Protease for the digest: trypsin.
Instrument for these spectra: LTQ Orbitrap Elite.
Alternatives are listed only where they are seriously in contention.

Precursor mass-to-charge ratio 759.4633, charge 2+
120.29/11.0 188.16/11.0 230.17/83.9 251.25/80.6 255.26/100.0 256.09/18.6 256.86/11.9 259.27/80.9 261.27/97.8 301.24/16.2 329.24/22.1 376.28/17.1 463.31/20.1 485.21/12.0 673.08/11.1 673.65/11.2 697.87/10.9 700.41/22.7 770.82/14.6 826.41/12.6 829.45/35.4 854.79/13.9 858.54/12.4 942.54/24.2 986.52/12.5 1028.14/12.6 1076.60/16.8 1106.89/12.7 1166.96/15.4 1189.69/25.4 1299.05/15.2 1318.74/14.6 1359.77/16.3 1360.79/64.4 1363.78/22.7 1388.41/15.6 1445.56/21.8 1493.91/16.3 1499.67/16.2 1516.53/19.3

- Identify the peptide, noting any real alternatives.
  1) [+229.1629]-VLEEELISK[+229.1629] [0.99]

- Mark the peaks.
  y1 at 376.28 | y2 at 463.31 | y7 at 1076.60 | y8 at 1189.69 | b1 at 329.24 | b4 at 700.41 | b5 at 829.45 | b6 at 942.54 | a1 at 301.24 | cleaved tag at 230.17

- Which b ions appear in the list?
  b1, b4, b5 and b6.

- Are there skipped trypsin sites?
  None.

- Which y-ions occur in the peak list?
  y1, y2, y7 and y8.